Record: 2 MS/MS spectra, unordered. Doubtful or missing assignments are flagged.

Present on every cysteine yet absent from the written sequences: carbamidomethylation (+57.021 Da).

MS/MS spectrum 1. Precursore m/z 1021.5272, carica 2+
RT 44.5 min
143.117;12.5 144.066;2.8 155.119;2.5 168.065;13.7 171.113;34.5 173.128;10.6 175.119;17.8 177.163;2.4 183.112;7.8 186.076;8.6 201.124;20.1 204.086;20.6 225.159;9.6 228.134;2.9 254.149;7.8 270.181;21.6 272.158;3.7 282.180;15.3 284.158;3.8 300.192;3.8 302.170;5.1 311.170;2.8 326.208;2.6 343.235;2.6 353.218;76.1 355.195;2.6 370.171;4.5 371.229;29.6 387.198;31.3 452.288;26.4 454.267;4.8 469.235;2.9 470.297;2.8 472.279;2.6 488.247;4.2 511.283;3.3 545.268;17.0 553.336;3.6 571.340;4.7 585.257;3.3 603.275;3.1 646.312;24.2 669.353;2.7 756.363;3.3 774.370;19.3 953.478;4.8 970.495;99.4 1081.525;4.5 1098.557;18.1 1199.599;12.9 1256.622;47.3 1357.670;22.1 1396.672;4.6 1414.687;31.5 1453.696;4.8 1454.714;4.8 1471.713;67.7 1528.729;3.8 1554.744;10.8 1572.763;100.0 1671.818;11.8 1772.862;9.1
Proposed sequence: AVVTVTGGTGTQPVQTGTPDR (0.75)
Explained peaks:
a2 143.12
b2 171.11
internal-VT-CO 173.13
y1 175.12
internal-VT-H2O 183.11
internal-VT 201.12
internal-VQ 228.13
b3 270.18
internal-VVT-H2O 282.18
internal-TVT-H2O 284.16
internal-VVT 300.19
internal-TVT 302.17
a4 343.24
b4-H2O 353.22
y3-NH3 370.17
b4 371.23
y3 387.20
b5-H2O 452.29
b5 470.30
y4 488.25
y5 545.27
b6-H2O 553.34
b6 571.34
y6 646.31
y7-H2O 756.36
y7 774.37
y9 970.50
y10-NH3 1081.53
y10 1098.56
y11 1199.60
y12 1256.62
y13 1357.67
y14-H2O 1396.67
y14 1414.69
y15-H2O 1453.70
y15 1471.71
y16-H2O 1554.74
y16 1572.76
y17 1671.82
y18 1772.86

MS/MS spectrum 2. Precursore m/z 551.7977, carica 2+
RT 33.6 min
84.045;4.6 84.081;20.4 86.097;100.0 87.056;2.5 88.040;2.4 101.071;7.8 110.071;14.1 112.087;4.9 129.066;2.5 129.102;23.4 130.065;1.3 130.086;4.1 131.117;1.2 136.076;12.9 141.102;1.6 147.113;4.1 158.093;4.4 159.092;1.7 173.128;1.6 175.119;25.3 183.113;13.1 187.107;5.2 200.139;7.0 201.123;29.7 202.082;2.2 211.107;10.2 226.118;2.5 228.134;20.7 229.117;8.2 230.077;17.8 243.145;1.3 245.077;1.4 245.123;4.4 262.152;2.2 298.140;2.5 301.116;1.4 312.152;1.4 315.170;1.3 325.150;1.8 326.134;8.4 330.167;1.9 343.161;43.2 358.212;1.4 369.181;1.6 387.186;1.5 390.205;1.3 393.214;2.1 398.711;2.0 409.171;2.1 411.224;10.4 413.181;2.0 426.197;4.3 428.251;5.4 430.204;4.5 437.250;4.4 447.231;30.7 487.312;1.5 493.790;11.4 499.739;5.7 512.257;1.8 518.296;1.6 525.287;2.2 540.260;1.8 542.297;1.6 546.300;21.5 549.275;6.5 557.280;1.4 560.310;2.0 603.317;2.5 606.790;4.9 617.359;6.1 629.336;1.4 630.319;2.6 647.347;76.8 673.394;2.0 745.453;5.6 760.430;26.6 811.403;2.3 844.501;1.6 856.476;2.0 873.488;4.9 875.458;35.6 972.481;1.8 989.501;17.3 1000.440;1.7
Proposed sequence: INDITVGQSR (0.75)
Explained peaks:
imm Q-NH3 84.05
imm L/I 86.10
imm N 87.06
imm D 88.04
imm Q 101.07
imm R-NH3 112.09
y1-NH3 158.09
internal-TV-CO 173.13
y1 175.12
internal-TV-H2O 183.11
a2 200.14
internal-TV 201.12
internal-ND-CO 202.08
b2-NH3 211.11
b2 228.13
internal-DI 229.12
internal-ND 230.08
y2-NH3 245.12
y2 262.15
a3 315.17
b3-H2O 325.15
b3-NH3 326.13
internal-DIT 330.17
b3 343.16
y3 390.21
y4-NH3 430.20
y4 447.23
y5 546.30
y6-H2O 629.34
y6-NH3 630.32
y6 647.35
y7 760.43
y8 875.46
y9-NH3 972.48
y9 989.50

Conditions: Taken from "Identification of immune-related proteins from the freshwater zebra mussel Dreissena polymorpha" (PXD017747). This one is from Dreissena polymorpha. Digestion enzyme: trypsin. Measured on Q Exactive HF.